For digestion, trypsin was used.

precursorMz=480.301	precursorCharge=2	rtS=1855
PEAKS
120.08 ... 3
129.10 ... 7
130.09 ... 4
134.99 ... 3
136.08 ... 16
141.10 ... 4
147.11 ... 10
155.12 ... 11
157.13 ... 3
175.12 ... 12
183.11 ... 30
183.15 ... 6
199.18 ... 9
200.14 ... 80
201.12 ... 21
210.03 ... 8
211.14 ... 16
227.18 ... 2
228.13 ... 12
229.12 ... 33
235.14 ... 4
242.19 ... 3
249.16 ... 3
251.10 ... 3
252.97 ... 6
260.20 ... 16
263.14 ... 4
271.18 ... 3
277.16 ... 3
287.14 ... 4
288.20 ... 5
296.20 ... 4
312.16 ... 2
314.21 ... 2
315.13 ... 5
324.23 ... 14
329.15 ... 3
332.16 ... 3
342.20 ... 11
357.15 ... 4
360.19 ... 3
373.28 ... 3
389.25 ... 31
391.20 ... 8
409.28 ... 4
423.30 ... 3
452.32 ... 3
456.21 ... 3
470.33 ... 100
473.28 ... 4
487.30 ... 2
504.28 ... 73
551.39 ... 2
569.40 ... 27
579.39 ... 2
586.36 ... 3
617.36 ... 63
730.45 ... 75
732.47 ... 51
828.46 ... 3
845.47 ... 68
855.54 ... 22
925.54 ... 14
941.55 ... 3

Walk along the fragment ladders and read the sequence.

The neutral mass calculated from the precursor m/z 480.301 and charge 2+ is 958.587 Da.

Start at 19.018 (water plus a proton) and follow the y series from the C-terminus:
y1 147.11: +128.09 = K
y2 260.20: +113.09 = L/I
y3 373.28: +113.08 = L/I
y4 470.33: +97.05 = P
y5 569.40: +99.07 = V
y6 732.47: +163.07 = Y
What is left from the last y ion to MH+: 227.12 = a gap that could be A + R, or L/I + N, or Q + V

b ions in order from the N-terminus, measured from a proton (1.007):
b2 228.13: +227.12 = a gap that could be A + R, or L/I + N, or Q + V
b3 391.20: +163.07 = Y

What the steps support is <gap 227.12>YVPLLK; they leave the rest open. Mass does not tell L from I, so L stands for either.

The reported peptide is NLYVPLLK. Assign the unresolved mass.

227.12 Da is NL, whose residues add up to 227.127.
Calculated mass 958.585 Da; observed 958.587 Da.

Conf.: 0.99
Peak labels: y1-H2O = 129.10; y1-NH3 = 130.09; imm Y = 136.08; y1 = 147.11; a2 = 200.14; b2 = 228.13; y2-H2O = 242.19; y2 = 260.20; PLL internal = 324.23; YVP internal = 360.19; y3 = 373.28; b3 = 391.20; VPLL internal = 423.30; y4-H2O = 452.32; y4 = 470.33; LYVP internal = 473.28; y5 = 569.40; y6 = 732.47